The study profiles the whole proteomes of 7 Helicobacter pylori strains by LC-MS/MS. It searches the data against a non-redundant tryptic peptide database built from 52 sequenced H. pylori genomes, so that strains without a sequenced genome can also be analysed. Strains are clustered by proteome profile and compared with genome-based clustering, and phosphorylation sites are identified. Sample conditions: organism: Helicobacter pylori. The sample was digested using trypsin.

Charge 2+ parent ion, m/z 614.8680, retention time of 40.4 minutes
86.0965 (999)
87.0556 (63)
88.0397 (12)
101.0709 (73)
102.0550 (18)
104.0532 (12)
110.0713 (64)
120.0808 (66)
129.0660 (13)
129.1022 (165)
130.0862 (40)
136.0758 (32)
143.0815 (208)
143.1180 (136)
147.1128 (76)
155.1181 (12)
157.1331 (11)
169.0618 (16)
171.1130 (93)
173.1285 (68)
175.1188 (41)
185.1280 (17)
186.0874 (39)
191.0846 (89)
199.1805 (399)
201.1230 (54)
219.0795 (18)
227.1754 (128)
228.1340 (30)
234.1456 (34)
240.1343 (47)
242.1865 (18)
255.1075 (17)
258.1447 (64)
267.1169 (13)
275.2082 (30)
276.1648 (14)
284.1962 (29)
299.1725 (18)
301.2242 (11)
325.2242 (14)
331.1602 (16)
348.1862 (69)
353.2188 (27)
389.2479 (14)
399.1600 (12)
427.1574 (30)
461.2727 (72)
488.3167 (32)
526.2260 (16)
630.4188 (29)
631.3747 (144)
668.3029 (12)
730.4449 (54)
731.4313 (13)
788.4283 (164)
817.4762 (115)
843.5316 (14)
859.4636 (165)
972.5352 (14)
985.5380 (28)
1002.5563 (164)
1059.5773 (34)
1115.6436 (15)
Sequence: ILGQSVGLLNSK (99%)
Mods: none | Formula: C54H97N15O17 | Theoretical neutral mass: 1227.7187 Da | Precursor mass error: +2.2 ppm | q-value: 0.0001
Peak identities: Imm-L/I = 86.0965, a2 = 199.1805, y1-H2O = 129.1022, y10 = 1002.5563, y6 = 631.3747, b2 = 227.1754, y8 = 817.4762, y1 = 147.1128, Imm-Q = 101.0709, y4 = 461.2727, y3 = 348.1862, Imm-N = 87.0556, y7 = 730.4449, y1-NH3 = 130.0862, internal-GQ = 186.0874, y2 = 234.1456, internal-LN = 228.1340, b3 = 284.1962, y10-NH3 = 985.5380, internal-LGQ = 299.1725, y3-NH3 = 331.1602, y11 = 1115.6436
Likely co-fragmented peptide: GLSLAGDQVLTR [z=2] - b2 = 171.1130, y1 = 175.1188, b3 = 258.1447, y2 = 276.1648, y3 = 389.2479, y4 = 488.3167, y7 = 788.4283, y8 = 859.4636, y10 = 1059.5773